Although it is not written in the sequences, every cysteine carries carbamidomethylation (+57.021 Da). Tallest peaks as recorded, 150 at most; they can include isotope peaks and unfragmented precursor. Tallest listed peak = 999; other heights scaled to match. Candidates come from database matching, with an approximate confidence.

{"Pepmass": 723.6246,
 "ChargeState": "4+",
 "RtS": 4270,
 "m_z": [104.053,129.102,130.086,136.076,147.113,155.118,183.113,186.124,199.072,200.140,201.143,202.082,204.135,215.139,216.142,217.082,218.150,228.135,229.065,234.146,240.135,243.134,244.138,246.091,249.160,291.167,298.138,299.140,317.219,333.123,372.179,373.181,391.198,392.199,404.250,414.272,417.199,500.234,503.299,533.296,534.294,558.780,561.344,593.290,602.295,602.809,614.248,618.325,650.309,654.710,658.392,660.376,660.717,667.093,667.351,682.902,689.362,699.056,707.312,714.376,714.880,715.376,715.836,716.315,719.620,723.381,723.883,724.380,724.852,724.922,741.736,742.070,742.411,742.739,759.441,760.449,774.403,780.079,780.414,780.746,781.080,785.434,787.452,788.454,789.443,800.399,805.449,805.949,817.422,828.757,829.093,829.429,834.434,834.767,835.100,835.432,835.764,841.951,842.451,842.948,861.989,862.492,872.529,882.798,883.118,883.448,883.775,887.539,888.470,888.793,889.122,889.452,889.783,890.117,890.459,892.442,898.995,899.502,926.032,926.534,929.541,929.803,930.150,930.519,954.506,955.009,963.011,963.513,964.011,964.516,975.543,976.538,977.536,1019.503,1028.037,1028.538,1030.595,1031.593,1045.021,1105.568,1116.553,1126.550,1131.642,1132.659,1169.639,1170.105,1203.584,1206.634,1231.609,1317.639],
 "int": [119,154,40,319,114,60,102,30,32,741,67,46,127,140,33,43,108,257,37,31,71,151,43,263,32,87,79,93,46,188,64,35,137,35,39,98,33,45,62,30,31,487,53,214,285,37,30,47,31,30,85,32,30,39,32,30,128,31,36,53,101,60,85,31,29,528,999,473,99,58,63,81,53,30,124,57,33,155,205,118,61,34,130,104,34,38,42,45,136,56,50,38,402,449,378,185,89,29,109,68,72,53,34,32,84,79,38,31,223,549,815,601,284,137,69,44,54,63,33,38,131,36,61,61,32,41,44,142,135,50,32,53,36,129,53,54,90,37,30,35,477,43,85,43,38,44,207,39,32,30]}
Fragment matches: 104.053 is M immonium; 129.102 is y(1)-H2O; 130.086 is y(1)-NH3; 136.076 is Y immonium; 147.113 is y(1); 186.124 is y(2)-H2O; 200.140 is a(2); 201.143 is a(2) isotope; 204.135 is y(2); 228.135 is b(2); 317.219 is y(3); 391.198 is b(3); 392.199 is b(3) isotope; 414.272 is y(4); 561.344 is y(10)^2; 660.376 is y(17)^3; 660.717 is y(17)^3 isotope; 682.902 is y(12)^2; 741.736 is y(19)^3; 742.070 is y(19)^3 isotope; 742.411 is y(19)^3 2nd isotope; 742.739 is y(19)^3 3rd isotope; 780.079 is y(20)^3; 780.414 is y(20)^3 isotope; 780.746 is y(20)^3 2nd isotope; 781.080 is y(20)^3 3rd isotope; 805.449 is y(14)^2; 805.949 is y(14)^2 isotope; 834.434 is y(21)^3; 834.767 is y(21)^3 isotope; 835.100 is y(21)^3 2nd isotope; 835.432 is y(21)^3 3rd isotope; 861.989 is y(15)^2; 862.492 is y(15)^2 isotope; 888.793 is y(22)^3; 889.122 is y(22)^3 isotope; 889.452 is y(22)^3 2nd isotope; 889.783 is y(22)^3 3rd isotope; 926.032 is y(16)^2; 926.534 is y(16)^2 isotope
Candidate: NLYYDEDQKLNMKDNVRPLQPLGK
ID confidence: very high
Elemental formula: C127H203N35O40S
Backbone bonds with an ion: 14 of 23
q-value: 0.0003
Protein match: Carbonic anhydrase 4 (Ca4, Q64444)
Taxon: Mus musculus
Residues the ladder does not order: N1-L2, E6-D7, N11-M12, K13-D14, N15-Q20
Probable co-eluting peptide: DTVTTGLTGAVNVAK, 2+, precursor 723.89. Ions: 217.082 is b(2); 218.150 is y(2); 417.199 is b(4); 658.392 is y(7); 759.441 is y(8); 929.541 is y(10); 1030.595 is y(11); 1131.642 is y(12)

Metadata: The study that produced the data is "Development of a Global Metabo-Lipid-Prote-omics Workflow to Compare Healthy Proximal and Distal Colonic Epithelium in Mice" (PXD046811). The sample under study is from Mus musculus. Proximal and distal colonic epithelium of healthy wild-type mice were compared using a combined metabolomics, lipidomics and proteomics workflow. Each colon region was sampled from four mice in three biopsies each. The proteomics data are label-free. Sample details: genotype: wild type; health: healthy. The peptides result from digestion with trypsin. Spectra were recorded on Q Exactive HF-X using HCD fragmentation.